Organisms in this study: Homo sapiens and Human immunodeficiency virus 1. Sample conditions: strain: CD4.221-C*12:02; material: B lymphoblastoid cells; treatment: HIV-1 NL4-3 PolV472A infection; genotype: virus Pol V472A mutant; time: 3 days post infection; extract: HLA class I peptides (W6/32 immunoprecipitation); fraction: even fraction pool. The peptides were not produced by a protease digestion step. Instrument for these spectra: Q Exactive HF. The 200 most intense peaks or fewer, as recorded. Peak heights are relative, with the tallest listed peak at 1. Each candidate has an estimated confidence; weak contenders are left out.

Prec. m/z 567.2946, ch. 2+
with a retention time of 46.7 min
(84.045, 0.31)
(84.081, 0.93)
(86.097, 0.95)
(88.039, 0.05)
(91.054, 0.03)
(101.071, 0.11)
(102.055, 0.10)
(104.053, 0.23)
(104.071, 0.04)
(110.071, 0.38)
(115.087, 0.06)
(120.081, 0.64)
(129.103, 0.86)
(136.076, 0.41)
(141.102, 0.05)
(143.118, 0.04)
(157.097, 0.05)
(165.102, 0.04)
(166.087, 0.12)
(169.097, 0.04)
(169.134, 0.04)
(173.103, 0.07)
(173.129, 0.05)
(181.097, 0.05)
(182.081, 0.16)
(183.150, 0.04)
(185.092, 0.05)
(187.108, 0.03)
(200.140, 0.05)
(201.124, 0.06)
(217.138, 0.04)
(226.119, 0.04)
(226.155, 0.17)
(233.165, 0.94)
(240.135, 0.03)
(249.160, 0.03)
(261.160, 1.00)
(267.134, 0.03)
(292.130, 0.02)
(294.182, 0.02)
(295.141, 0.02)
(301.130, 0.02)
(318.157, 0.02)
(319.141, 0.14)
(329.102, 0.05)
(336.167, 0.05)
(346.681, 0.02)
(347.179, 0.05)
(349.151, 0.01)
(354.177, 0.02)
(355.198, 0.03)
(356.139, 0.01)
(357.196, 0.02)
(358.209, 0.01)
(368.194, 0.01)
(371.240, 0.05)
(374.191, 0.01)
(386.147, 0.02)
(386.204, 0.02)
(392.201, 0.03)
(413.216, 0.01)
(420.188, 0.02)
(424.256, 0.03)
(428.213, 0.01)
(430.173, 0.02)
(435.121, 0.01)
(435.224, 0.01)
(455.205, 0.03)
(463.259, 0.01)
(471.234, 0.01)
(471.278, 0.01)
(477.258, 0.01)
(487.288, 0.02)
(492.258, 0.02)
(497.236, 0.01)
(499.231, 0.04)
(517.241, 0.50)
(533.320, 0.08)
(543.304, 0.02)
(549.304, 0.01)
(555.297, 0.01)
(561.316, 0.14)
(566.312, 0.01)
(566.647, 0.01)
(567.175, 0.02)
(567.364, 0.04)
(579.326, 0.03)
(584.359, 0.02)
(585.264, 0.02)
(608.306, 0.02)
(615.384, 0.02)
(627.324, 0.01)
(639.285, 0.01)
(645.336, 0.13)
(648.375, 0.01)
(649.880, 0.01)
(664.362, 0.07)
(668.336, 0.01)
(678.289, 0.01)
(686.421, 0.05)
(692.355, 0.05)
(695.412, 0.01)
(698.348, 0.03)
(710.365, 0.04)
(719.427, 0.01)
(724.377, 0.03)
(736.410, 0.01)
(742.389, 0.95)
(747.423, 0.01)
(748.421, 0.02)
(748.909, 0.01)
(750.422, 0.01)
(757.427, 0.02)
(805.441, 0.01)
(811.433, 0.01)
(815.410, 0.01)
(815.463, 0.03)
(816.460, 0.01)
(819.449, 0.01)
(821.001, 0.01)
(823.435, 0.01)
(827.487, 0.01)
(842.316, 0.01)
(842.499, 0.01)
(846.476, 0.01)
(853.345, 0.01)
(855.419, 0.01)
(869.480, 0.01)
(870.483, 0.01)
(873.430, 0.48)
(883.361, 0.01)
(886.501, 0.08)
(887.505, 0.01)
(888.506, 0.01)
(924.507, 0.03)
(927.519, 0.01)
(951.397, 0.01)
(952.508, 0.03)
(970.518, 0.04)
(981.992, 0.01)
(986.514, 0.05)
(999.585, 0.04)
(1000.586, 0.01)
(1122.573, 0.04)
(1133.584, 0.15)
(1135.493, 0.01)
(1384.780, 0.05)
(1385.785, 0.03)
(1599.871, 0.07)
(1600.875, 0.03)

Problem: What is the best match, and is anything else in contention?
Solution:
1. FLMPKPTHY [99%]

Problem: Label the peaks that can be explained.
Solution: 84.08 = Imm-K-NH3, 86.10 = Imm-L/I, 104.05 = Imm-M, 110.07 = Imm-H, 120.08 = Imm-F, 136.08 = Imm-Y, 182.08 = y1+, 226.16 = internal PK, 233.17 = a2+, 261.16 = b2+, 301.13 = y2-H2O+, 318.16 = internal PTH-H2O, 319.14 = y2+, 336.17 = internal PTH, 357.20 = internal MPK, 374.19 = b3-H2O+, 392.20 = b3+, 420.19 = y3+, 424.26 = internal PKPT, 428.21 = y7-H2O++, 499.23 = y4-H2O+, 517.24 = y4+, 561.32 = internal PKPTH, 627.32 = y5-H2O+, 645.34 = y5+, 724.38 = y6-H2O+, 742.39 = y6+, 855.42 = y7-H2O+, 873.43 = y7+, 952.51 = b8+, 986.51 = y8+, 1133.58 = p+